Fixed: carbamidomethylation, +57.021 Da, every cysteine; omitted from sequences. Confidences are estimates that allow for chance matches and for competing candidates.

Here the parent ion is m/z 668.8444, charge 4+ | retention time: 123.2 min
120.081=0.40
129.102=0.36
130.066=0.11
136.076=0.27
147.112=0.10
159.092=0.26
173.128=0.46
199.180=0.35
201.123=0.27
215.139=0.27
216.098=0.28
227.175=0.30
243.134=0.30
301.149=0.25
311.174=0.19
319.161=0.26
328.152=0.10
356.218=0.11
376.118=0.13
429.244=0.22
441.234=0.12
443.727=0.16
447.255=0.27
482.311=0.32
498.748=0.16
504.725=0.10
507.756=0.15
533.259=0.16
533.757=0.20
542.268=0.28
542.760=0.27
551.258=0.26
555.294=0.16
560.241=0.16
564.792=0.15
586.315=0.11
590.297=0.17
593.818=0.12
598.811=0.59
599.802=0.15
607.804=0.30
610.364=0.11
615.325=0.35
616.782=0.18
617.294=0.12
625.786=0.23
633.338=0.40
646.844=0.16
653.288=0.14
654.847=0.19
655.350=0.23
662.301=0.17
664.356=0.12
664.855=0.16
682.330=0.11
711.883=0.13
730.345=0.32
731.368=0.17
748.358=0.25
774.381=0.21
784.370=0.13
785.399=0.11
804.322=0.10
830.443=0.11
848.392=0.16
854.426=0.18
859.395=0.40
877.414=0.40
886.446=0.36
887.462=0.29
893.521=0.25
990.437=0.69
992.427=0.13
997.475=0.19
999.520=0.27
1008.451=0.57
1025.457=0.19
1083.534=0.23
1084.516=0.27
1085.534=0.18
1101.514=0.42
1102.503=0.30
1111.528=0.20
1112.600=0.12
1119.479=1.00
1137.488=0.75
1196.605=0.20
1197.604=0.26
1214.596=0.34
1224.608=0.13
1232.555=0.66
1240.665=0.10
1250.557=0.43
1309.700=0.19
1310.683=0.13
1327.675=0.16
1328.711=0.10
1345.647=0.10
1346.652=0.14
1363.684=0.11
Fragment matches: no ion series assigned
Peptide: not identified
Measured neutral mass: 2671.348 Da

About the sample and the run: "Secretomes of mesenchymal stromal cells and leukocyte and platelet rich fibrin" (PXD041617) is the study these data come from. Origin (species): Homo sapiens. Sample conditions: material: L-PRF conditioned medium; extract: conditioned medium, 3 kDa ultrafiltration. Proteins were cut into peptides with trypsin. MS/MS on LTQ Orbitrap Elite, fragmentation by HCD.